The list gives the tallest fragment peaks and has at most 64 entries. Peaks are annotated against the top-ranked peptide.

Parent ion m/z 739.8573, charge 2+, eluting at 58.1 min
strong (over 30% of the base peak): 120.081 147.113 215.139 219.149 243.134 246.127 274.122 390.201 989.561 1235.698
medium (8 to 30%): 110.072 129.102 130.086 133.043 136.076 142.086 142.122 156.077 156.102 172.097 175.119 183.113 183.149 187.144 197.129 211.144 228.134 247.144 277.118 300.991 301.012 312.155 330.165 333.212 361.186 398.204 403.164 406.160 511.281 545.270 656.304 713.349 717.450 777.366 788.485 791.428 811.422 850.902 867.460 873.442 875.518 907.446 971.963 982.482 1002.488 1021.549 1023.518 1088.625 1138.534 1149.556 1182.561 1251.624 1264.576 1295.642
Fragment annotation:
m/z 156.077: y(1)
m/z 398.204: y(3)
m/z 545.270: y(4)
m/z 873.442: y(6)
m/z 1002.488: y(7)
m/z 1149.556: y(8)
m/z 1264.576: y(9)
m/z 215.139: b(2)
m/z 330.165: b(3)
m/z 656.304: y(5)-NH3
m/z 197.129: b(2)-H2O
m/z 312.155: b(3)-H2O
m/z 187.144: a(2)
m/z 390.201: internal FLE
m/z 110.072: immonium H
m/z 120.081: immonium F
ID: ITDFEK[Lactyl]QFLEH
Reliability: highly likely
Competing matches: nothing close
Error: -6.0 ppm | Explained intensity: 26% | Bonds covered: 7 of 10 | Cleavage: one end was not made by the enzyme | Stretches of unproven order: I1-T2, K6-Q7, L9-E10

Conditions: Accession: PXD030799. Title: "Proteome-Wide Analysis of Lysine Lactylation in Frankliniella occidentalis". The material is from Frankliniella sp. BIOUG14947-G11. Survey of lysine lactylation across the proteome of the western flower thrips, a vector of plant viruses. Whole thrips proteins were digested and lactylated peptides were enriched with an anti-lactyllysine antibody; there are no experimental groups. Sample conditions: material: whole insect; extract: anti-lactyllysine immunoaffinity enrichment. Peptides were produced with trypsin as the protease. Instrument: Q Exactive HF, HCD.